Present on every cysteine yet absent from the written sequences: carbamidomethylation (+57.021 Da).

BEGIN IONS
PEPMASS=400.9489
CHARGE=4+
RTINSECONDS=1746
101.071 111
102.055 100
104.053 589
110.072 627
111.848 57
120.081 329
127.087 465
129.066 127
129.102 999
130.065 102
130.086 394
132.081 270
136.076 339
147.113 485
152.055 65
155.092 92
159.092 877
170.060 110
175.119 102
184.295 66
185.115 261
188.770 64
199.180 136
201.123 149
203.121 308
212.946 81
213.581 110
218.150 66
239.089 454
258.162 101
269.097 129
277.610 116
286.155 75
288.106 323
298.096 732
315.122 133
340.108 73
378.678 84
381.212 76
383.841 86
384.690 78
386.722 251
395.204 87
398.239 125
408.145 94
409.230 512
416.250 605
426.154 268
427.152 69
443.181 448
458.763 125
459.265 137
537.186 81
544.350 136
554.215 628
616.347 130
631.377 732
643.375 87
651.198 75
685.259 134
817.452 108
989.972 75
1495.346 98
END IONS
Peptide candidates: {"HCQQMVWSKPTAK": "99%"}
Explained intensity: 62%
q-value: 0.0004
From protein: Prosaposin (Psap, Q61207)
Organism: Mus musculus
Annotated peaks: 101.071 imm(Q), 104.053 imm(M), 110.072 imm(H), 129.102 y1-H2O, 130.086 y1-NH3, 147.113 y1, 159.092 imm(W), 201.123 y2-NH3, 213.581 b3++, 218.150 y2, 258.162 VW-CO internal, 269.097 b4-NH3++, 277.610 b4++, 286.155 VW internal, 298.096 b2, 398.239 y4-H2O, 408.145 b3-H2O, 409.230 y7++, 416.250 y4, 426.154 b3, 458.763 y8++, 459.265 y8++ 13C, 537.186 b4-NH3, 544.350 y5, 554.215 b4, 631.377 y6, 685.259 b5, 817.452 y7

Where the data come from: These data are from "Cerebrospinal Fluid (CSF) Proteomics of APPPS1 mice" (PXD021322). This one is from Mus musculus. The sample: material: cerebrospinal fluid; time: adult. Digestion: trypsin. The fragmentation method was HCD, and the measurements were made on Q Exactive.